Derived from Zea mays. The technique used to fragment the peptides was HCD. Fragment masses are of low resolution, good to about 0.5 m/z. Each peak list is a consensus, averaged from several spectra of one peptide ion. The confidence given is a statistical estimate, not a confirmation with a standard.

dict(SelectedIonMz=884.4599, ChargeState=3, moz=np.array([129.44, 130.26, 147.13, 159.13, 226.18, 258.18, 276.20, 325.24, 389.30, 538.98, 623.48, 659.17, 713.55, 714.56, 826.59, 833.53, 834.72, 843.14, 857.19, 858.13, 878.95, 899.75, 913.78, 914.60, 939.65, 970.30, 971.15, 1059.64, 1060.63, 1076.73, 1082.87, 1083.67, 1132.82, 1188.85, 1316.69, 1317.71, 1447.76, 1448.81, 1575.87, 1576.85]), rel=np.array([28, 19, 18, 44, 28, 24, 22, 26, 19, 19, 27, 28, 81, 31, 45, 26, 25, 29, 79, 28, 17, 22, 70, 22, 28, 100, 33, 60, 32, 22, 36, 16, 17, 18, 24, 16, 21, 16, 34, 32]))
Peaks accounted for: 147.13 = y1, 276.20 = y2, 389.30 = y3, 713.55 = y6, 826.59 = y7, 939.65 = y8, 1076.73 = y9, 538.98 = y9^2, 833.53 = b7, 1059.64 = b9, 623.48 = b10^2, 1316.69 = b11, 659.17 = b11^2, 1447.76 = b12, 1575.87 = b13, 857.19 = b14^2, 913.78 = b15^2, 970.30 = b16^2, 1082.87 = b18^2, 1188.85 = b20^2, 258.18 = y2-H2O, 878.95 = precursor-H2O^3, 159.13 = W immonium, 714.56 = y6 isotope, 1060.63 = b9 isotope, 1317.71 = b11 isotope, 1448.81 = b12 isotope, 1576.85 = b13 isotope
Candidate: RLTEEFGPEWAMQHIIPQVLEK
Estimated confidence: near certain, 99%
Not ruled out: -
Modified residues: none; Explained intensity: 77%; Bond coverage: 13 of 21; Residues the ladder does not order: R1-G7, P8-E9, P17-Q18